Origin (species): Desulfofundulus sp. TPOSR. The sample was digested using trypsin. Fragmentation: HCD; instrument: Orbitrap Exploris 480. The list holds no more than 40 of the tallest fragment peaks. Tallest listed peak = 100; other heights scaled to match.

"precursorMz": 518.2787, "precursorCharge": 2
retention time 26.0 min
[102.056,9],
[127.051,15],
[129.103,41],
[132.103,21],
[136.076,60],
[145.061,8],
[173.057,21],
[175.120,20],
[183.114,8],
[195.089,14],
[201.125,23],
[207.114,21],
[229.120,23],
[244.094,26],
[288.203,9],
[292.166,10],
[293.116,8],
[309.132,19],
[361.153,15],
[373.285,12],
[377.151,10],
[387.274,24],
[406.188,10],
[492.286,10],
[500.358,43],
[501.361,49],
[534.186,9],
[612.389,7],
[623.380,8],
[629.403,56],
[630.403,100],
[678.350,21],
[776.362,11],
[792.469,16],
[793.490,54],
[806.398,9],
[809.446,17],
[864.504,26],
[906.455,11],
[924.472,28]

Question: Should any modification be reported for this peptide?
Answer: Modifications to report: none.

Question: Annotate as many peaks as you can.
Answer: 102.056 imm(E); 136.076 imm(Y); 145.061 a2; 173.057 b2; 175.120 y1; 244.094 b3; 288.203 y2; 387.274 y3; 500.358 y4; 629.403 y5; 792.469 y6

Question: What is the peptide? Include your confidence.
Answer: GDAYEIVIR (prob. 99%)

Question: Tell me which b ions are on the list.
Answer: b2 and b3.